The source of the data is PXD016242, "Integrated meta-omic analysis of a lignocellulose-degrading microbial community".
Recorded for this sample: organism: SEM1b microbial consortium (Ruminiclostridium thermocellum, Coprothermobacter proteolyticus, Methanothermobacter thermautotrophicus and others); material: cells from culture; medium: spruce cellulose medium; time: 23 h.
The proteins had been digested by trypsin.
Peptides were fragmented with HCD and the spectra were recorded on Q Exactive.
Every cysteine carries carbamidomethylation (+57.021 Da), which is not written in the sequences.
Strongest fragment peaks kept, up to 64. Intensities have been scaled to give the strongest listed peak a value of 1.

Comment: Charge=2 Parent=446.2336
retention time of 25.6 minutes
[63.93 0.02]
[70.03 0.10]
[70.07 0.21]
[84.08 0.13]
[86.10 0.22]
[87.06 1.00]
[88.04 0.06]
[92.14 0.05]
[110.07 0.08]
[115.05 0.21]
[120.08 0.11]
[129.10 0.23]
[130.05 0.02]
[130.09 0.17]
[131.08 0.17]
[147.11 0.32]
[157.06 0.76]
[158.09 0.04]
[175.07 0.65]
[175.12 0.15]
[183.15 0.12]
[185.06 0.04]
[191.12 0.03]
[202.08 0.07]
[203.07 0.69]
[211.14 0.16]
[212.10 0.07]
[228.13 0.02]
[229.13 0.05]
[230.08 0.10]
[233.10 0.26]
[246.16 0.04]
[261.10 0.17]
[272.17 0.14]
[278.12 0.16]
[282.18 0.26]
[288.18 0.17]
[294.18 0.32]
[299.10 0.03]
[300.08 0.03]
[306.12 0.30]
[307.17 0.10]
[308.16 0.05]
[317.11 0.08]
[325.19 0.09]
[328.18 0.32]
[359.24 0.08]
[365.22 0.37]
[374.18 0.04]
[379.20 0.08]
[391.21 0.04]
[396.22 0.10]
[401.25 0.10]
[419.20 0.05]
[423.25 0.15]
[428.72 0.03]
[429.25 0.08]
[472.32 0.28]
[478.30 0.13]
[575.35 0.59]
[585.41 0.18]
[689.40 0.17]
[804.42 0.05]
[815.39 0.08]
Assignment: SDNPLAFK [0.99]
Modifications: none
Formula: C40H62N10O13
Monoisotopic mass: 890.4498 Da
Bonds covered: 7 of 7
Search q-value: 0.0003
Organism: Thermoclostridium stercorarium
Order not shown by the fragments: none
Peaks accounted for: 87.06 [imm N], 203.07 [b2], 175.07 [a2], 575.35 [y5], 365.22 [y3], 147.11 [y1], 294.18 [y2], 282.18 [PLA internal], 129.10 [y1-H2O], 86.10 [imm L/I], 70.07 [imm P], 689.40 [y6], 130.09 [y1-NH3], 288.18 [y5++], 84.08 [imm K-NH3], 478.30 [y4], 120.08 [imm F], 396.22 [NPLA internal], 325.19 [NPL internal], 429.25 [PLAF internal], 317.11 [b3], 88.04 [imm D], 804.42 [y7], 185.06 [b2-H2O], 299.10 [b3-H2O], 300.08 [b3-NH3]